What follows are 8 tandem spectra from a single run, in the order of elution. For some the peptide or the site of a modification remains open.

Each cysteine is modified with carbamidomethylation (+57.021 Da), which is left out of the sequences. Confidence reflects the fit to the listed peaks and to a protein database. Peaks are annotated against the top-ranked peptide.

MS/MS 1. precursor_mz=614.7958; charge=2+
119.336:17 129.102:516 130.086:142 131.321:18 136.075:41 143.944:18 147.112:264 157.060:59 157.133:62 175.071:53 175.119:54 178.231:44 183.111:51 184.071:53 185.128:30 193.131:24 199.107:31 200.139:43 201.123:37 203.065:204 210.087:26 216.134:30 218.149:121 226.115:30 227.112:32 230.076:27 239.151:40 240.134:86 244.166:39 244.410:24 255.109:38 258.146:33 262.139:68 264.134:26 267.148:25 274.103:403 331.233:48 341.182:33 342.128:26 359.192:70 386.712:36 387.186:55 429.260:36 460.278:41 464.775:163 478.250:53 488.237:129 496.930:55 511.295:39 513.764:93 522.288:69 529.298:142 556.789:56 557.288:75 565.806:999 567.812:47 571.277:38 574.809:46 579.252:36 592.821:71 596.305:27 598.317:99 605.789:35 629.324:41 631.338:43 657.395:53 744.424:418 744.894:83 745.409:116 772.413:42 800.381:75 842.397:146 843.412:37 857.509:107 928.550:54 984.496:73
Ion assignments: 147.112 = y1 +K, 218.149 = y2 +A, 331.233 = y3 +L, 460.278 = y4 +E, 842.397 = y7 +SKS[+79.9663], 478.250 = y8++ +I, 513.764 = y9++ +A, 571.277 = y10++ +D, 203.065 = b2 +SD, 274.103 = b3 +A, 387.186 = b4 +I, 129.102 = y1-H2O, 130.086 = y1-NH3, 200.139 = y2-H2O, 201.123 = y2-NH3, 529.298 = y5-H3PO4, 657.395 = y6-H3PO4, 744.424 = y7-H3PO4, 857.509 = y8-H3PO4, 429.260 = y8-H3PO4++, 928.550 = y9-H3PO4, 464.775 = y9-H3PO4++, 522.288 = y10-H3PO4++, 800.381 = b8-H3PO4, 984.496 = b10-H3PO4, 175.071 = a2, 359.192 = a4, 565.806 = precursor-H3PO4++, 605.789 = precursor-H2O++, 157.133 = AI-CO internal, 185.128 = AI internal, 216.134 = SK internal
Best match: SDAISKS[+79.9663]ELAK
Certainty: near certain, 98%
Other candidates: -
Mods: phosphorylation on S7; Matched intensity: 70%; Protein match: Septin-6 (Septin6, Q9R1T4); Protein positions: 186-196; Protein's organism: Mus musculus

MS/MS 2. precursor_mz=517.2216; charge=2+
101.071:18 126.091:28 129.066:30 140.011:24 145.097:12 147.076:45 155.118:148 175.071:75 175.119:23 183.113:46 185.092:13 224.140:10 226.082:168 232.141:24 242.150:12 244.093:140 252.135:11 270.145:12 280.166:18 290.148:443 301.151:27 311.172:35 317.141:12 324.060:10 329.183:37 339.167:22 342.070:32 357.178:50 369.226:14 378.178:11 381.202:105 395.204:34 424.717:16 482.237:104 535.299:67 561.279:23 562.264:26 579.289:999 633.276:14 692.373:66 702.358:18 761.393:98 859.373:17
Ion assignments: 175.119 = y1 +R, 232.141 = y2 +G, 395.204 = y3 +Y, 482.237 = y4 +S, 579.289 = y5 +P, 290.148 = y5++, 692.373 = y6 +L, 859.373 = y7 +S[+79.9663], 175.071 = b2 +SS, 342.070 = b3 +S[+79.9663], 378.178 = y3-NH3, 561.279 = y5-H2O, 562.264 = y5-NH3, 761.393 = y7-H3PO4, 381.202 = y7-H3PO4++, 424.717 = y8-H3PO4++, 244.093 = b3-H3PO4, 324.060 = b3-H2O, 357.178 = b4-H3PO4, 147.076 = a2, 185.092 = PS internal
Best match: SSS[+79.9663]LPSYGR
Certainty: near certain, 99%
Other candidates: -
Mods: phosphorylation on S3; Matched intensity: 75%; Protein match: Dematin (Dmtn, Q9WV69); Protein positions: 287-295; Protein's organism: Mus musculus

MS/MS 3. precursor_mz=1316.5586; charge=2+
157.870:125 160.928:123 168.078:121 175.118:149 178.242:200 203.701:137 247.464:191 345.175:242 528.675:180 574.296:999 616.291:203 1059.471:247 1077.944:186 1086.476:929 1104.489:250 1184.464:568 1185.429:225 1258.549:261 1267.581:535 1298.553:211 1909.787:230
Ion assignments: 175.118 = y1 +R, 574.296 = y5, 1184.464 = y11, 345.175 = b3 +SKE, 616.291 = b6 +PSS, 1086.476 = y11-H3PO4
Best match: SKEPSSPGTDDVFTPGSSDS[+79.9663]PSSQR
Certainty: toss-up, 50%
Other candidates: SKEPSSPGTDDVFTPGSS[+79.9663]DSPSSQR (long shot, 5%)
Localization is not certain.

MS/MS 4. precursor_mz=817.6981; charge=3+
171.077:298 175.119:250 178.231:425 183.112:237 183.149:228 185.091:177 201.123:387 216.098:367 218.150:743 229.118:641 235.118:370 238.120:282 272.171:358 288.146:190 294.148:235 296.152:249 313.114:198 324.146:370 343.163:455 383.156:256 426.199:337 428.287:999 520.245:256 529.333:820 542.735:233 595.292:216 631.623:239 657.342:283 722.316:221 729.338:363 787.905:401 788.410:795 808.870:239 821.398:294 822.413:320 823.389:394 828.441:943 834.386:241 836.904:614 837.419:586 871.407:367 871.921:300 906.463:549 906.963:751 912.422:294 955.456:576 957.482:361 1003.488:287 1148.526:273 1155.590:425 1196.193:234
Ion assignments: 218.150 = y2 +AK, 428.287 = y4 +PI, 529.333 = y5 +T, 828.441 = y8 +PSD, 957.482 = y9 +E, 1155.590 = y11 +PT, 836.904 = y15++, 229.118 = b2 +LD, 343.163 = b3 +N, 787.905 = y15-H3PO4++, 871.407 = y16-H3PO4++, 955.456 = y18-H3PO4++, 426.199 = b4-H2O, 201.123 = a2, 185.091 = PS internal, 216.098 = NT internal
Best match: LDNTPAS[+79.9663]PPRS[+79.9663]PTEPSDTPIAK
Certainty: near certain, 98%
Other candidates: -
Mods: phosphorylation on S7 and phosphorylation on S11; Matched intensity: 43%; Protein match: Transforming acidic coiled-coil-containing protein 2 (Tacc2, Q9JJG0); Protein positions: 504-525; Protein's organism: Mus musculus

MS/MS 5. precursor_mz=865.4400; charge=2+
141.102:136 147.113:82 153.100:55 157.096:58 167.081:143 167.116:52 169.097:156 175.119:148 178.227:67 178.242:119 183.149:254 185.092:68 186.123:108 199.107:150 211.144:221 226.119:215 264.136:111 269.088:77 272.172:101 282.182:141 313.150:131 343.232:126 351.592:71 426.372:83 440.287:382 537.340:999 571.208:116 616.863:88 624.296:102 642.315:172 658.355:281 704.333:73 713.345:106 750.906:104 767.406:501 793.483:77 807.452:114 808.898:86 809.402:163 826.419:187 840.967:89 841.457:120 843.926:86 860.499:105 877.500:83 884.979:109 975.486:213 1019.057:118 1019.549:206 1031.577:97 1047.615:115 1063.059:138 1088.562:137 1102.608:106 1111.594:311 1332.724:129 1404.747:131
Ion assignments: 147.113 = y1 +K, 343.232 = y3 +PV, 440.287 = y4 +P, 537.340 = y5 +P, 704.333 = y6 +S[+79.9663], 975.486 = y9 +ALS, 1088.562 = y10 +L, 808.898 = y16++, 211.144 = b2 +LP, 282.182 = b3 +A, 642.315 = b7, 826.419 = b9 +LA, 877.500 = y9-H3PO4, 624.296 = b7-H2O, 183.149 = a2, 226.119 = PAG internal, 313.150 = PAGS internal, 809.402 = y16++ isotope
Best match: LPAGSSELALSS[+79.9663]PPPVK
Certainty: very likely, 95%
Other candidates: LPAGSSELALS[+79.9663]SPPPVK (long shot, 5%)
Localization is not certain.
Mods: phosphorylation on S12; Matched intensity: 43%; Protein match: Regulator of G-protein signaling 12 (Rgs12, Q8CGE9); Protein positions: 1222-1238; Protein's organism: Mus musculus

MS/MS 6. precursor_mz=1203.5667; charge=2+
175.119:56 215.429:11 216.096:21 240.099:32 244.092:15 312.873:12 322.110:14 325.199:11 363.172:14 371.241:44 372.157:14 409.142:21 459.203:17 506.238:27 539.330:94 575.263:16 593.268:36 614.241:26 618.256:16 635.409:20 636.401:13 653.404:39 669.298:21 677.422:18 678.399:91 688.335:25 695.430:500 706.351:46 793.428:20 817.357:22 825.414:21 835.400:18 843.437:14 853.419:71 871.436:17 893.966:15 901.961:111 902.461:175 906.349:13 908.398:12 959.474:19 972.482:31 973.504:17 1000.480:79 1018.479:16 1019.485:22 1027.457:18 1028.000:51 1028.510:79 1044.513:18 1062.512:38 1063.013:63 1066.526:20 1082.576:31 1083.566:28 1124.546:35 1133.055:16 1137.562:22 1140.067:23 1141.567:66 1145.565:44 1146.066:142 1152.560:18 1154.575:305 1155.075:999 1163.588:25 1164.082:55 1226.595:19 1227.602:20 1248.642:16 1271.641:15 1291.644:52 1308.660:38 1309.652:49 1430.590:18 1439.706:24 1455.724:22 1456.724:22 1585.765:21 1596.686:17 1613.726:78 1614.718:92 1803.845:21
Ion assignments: 175.119 = y1 +R, 371.241 = y3 +PV, 695.430 = y6 +PAR, 1082.576 = y10, 1308.660 = y12 +PE, 1455.724 = y13 +F, 901.961 = y16++ +SIF, 959.474 = y17++ +D, 1028.000 = y18++ +H, 1596.686 = b14, 678.399 = y6-NH3, 793.428 = y7-NH3, 1291.644 = y12-NH3, 1585.765 = y14-NH3, 1019.485 = y18-NH3++, 1062.512 = y19-H3PO4++, 506.238 = b5-H3PO4, 593.268 = b6-H3PO4, 706.351 = b7-H3PO4, 853.419 = b8-H3PO4, 1000.480 = b9-H3PO4, 1226.595 = b11-H3PO4, 1613.726 = b15-H3PO4, 1154.575 = precursor-H3PO4++, 325.199 = PAR internal, 614.241 = PESGQD internal, 902.461 = y16++ isotope, 1028.510 = y18++ isotope, 1063.013 = y19-H3PO4++ isotope, 1227.602 = b11-H3PO4 isotope, 1309.652 = y12 isotope, 1456.724 = y13 isotope, 1614.718 = b15-H3PO4 isotope
Best match: ALS[+79.9663]HDSIFFPESGQDPARPVR
Certainty: near certain, 99%
Other candidates: -
Mods: phosphorylation on S3; Matched intensity: 51%; Protein match: Capping protein inhibiting regulator of actin like (Cracdl, E9Q3M9); Protein positions: 90-110; Protein's organism: Mus musculus

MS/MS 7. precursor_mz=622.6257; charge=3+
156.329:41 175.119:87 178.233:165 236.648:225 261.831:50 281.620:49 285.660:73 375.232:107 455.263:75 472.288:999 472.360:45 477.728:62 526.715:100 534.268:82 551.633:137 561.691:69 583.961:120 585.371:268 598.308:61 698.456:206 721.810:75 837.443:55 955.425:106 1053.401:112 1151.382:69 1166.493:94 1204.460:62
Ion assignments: 175.119 = y1 +R, 375.232 = y3 +LS, 472.288 = y4 +P, 236.648 = y4++, 585.371 = y5 +L, 698.456 = y6 +L, 455.263 = y4-NH3, 1151.382 = b10-NH3
Best match: QPAS[+79.9663]LHGS[+79.9663]TELLPLSR
Certainty: toss-up, 60%
Other candidates: QPAS[+79.9663]LHGST[+79.9663]ELLPLSR (long shot, 20%); QPASLHGS[+79.9663]T[+79.9663]ELLPLSR (long shot, 10%)
Localization is not certain.
Protein match: Rab GTPase-binding effector protein 2 (Rabep2, Q91WG2); Protein positions: 173-188; Protein's organism: Mus musculus

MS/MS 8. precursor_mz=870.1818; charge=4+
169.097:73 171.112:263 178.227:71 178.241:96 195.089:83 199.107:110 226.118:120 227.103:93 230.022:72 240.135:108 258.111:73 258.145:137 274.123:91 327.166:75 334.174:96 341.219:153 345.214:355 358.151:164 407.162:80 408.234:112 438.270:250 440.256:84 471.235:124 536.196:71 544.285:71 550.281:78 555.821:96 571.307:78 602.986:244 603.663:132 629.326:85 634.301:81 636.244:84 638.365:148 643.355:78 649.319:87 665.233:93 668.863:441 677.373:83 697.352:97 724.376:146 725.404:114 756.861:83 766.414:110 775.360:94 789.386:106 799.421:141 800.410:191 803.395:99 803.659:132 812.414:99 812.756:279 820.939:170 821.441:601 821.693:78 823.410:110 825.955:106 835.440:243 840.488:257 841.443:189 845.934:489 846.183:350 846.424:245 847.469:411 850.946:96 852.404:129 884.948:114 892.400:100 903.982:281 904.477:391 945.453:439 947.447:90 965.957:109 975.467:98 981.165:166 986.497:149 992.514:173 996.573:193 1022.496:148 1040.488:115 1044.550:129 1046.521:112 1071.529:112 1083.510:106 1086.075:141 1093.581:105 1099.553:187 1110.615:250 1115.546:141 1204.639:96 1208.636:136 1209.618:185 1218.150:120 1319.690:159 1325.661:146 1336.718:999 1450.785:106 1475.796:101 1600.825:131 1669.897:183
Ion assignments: 345.214 = y3 +PTK, 571.307 = y5 +PE, 840.488 = y7 +LR, 996.573 = y9 +GV, 1110.615 = y10 +N, 555.821 = y10++, 1336.718 = y12 +PE, 668.863 = y12++, 725.404 = y13++ +L, 1669.897 = y15 +GY, 835.440 = y15++, 903.982 = y16++ +H, 602.986 = y16+++, 1218.150 = y22++, 812.414 = y22+++, 171.112 = b2 +VA, 258.145 = b3 +S, 1093.581 = y10-NH3, 1319.690 = y12-NH3, 1209.618 = y22-NH3++, 240.135 = b3-H2O, 440.256 = b5-H3PO4, 945.453 = b9-H3PO4, 649.319 = b13-H3PO4++, 965.957 = b18-H3PO4++, 1022.496 = b19-H3PO4++, 334.174 = GYL internal, 358.151 = YHG internal, 471.235 = LYHG internal, 629.326 = PPASLY internal, 904.477 = y16++ isotope
Best match: VASLS[+79.9663]PART[+79.9663]PPASLYHGYLPENGVLRPEPTK
Certainty: likely, 75%
Other candidates: VASLS[+79.9663]PARTPPAS[+79.9663]LYHGYLPENGVLRPEPTK (long shot, 5%)
Localization is not certain.

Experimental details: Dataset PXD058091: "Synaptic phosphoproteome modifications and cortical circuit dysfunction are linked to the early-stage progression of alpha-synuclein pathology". The material is from Mus musculus. Cortex homogenized in ammonium bicarbonate with inhibitors, acetone precipitated, reduced/alkylated (iodoethanol), barocycler trypsin digestion, C18 desalting, PolyMAC phosphopeptide enrichment; nanoLC C18 160-min gradient, Orbitrap Fusion Lumos DDA HCD. For digestion, trypsin was used. Which instrument and fragmentation? Orbitrap Fusion Lumos and HCD.